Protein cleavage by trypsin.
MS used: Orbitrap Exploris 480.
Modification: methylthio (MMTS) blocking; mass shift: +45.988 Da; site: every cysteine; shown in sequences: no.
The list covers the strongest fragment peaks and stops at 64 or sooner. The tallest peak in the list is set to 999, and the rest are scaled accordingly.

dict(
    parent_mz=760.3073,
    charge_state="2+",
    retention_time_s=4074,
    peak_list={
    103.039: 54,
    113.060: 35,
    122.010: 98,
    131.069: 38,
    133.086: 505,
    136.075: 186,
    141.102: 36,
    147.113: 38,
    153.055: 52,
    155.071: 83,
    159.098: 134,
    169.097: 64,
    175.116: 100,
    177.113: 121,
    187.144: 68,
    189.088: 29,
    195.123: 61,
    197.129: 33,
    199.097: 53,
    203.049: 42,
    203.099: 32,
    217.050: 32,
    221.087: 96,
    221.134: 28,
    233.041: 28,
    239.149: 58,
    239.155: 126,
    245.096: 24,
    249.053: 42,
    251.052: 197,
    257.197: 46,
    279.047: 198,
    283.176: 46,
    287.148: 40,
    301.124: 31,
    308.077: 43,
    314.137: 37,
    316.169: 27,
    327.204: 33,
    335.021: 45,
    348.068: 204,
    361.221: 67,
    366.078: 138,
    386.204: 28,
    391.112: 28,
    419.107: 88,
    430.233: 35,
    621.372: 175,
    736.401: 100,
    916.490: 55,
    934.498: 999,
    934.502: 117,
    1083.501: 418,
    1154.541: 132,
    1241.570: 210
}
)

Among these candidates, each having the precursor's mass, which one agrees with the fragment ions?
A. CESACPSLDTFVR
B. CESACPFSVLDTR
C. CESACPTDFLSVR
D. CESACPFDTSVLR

Option C. b and y ions matched in the spectrum: 7 for A, 7 for B, 10 for C and 7 for D.

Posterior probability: 99%
Annotated peaks:
175.116 y1
361.221 y3
621.372 y5
736.401 y6
934.498 y8
1083.501 y9
1154.541 y10
1241.570 y11
279.047 b2
366.078 b3
916.490 y8-H2O
348.068 b3-H2O
419.107 b4-H2O
122.010 a1
251.052 a2
314.137 PTD internal